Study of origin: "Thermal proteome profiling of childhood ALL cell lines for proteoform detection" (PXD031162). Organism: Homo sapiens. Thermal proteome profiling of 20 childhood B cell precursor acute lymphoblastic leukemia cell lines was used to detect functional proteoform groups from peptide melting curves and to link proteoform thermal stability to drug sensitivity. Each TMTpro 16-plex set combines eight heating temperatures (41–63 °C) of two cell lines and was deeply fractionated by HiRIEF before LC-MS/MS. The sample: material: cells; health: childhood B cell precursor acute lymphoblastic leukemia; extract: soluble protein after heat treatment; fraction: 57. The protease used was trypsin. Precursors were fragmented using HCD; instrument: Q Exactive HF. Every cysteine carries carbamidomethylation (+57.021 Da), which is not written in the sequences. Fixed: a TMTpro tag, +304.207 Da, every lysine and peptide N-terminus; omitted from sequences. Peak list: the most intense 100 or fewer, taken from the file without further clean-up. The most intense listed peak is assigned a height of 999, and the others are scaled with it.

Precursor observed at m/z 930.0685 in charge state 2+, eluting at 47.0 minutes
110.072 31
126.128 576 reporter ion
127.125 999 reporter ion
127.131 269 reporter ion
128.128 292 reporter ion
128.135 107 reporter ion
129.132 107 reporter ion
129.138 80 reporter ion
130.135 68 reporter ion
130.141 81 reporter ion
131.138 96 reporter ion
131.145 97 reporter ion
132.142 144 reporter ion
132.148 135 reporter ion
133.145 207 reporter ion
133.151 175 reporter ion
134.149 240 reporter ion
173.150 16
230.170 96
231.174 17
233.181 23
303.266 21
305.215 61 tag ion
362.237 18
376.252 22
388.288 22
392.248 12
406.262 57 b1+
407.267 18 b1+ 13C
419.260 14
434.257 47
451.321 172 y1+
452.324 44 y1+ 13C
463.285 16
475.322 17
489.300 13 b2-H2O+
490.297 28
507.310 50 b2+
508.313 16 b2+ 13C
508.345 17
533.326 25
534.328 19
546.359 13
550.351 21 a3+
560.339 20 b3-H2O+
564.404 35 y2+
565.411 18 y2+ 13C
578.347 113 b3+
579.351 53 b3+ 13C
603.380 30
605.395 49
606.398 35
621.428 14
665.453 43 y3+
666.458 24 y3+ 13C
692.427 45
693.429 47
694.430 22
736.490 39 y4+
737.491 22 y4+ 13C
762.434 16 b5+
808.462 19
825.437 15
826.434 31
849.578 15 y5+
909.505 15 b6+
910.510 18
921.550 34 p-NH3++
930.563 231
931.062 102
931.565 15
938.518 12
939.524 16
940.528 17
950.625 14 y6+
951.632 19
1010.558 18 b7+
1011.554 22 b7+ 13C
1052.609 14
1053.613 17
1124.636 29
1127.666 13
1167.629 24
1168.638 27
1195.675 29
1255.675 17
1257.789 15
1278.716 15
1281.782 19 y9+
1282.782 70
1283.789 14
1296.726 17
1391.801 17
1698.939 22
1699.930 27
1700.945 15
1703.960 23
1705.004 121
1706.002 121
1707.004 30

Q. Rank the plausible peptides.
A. TTAPSFTLATIK (prob. 0.90)
Probably co-isolated: EVYELLDSPGK [z=2] - y2+ 508.345, b2+ 533.326, y3+ 605.395, y4+ 692.427, b4+ 825.437, b5+ 938.518